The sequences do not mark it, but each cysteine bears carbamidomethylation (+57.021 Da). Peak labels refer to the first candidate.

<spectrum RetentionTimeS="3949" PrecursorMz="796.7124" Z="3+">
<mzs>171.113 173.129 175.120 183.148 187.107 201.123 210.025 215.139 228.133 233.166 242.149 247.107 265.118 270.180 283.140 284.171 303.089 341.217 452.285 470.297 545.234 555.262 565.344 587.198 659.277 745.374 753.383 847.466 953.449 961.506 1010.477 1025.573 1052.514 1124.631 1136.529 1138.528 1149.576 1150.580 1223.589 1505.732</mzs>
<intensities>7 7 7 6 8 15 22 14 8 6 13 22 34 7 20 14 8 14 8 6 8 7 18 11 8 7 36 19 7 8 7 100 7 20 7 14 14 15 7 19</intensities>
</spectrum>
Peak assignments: 265.118 a2, 283.140 int. PGQ, 284.171 y2, 545.234 int. PGQFD, 565.344 y5, 659.277 int. PGQFDN, 753.383 y14^2, 847.466 y8, 961.506 y9, 1223.589 y11, 1505.732 y14
Possible identities: {"EYENSFIPGQFDNPANPAIHK": 0.90}
Modifications: none; Molecular formula: C108H154N28O34; Mass error: -1.2 ppm; Share of listed intensity explained: 33%; Bonds covered: 6 of 20; Residues the ladder does not order: E1-I7, P8-Q10, F11-D12, P14-N16, P17-I19, H20-K21

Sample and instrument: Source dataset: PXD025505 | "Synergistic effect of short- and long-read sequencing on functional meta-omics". The study compares short-read, long-read and hybrid metagenomic assemblies for gene and protein prediction. For one human fecal sample from a healthy volunteer, metatranscriptomic and metaproteomic data were used to check the metagenome-based protein predictions. The single metaproteomic run is searched against the predicted protein databases. The sample: organism: human gut metagenome; material: feces; clinical group: healthy; extract: protein fraction from sequential DNA/RNA/protein extraction, in-gel tryptic digest. The digest was prepared with trypsin. Spectrometer: Q Exactive HF.